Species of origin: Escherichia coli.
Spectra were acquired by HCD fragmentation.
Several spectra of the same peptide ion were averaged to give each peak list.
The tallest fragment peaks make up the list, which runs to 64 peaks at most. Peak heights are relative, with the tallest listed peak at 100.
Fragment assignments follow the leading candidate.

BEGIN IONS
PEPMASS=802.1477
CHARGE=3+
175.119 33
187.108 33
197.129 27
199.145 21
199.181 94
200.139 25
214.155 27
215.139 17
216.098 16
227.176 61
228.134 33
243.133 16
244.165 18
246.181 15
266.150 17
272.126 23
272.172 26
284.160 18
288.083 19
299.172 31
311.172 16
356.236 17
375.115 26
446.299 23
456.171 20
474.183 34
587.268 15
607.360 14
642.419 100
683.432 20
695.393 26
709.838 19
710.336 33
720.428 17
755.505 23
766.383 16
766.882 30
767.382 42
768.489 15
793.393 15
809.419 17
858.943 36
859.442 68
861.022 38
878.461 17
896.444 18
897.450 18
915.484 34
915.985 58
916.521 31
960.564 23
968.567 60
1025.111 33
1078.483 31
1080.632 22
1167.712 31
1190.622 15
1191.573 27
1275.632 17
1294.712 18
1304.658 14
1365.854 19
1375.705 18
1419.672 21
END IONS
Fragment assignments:
ion	m/z
a2	199.181
y4-NH3++	215.139
b2	227.176
y2	246.181
internal PVS-H2O	266.150
internal PVS	284.160
internal QAV	299.172
y4	446.299
y6	642.419
y7	755.505
y20-H2O++	1080.632
y11	1167.712
Sequence: LLQLSQGQAVK[+71.0371]GNQLLPVSLVK
P(correct): 90%
Elemental formula: C108H190N30O31 | Calculated monoisotopic mass: 2403.4213 Da | Bonds covered: 6 of 21 | Species: Escherichia coli | Residues whose order the peaks leave open: Q3-K11, G12-L15, P17-V18, S19-L20, V21-K22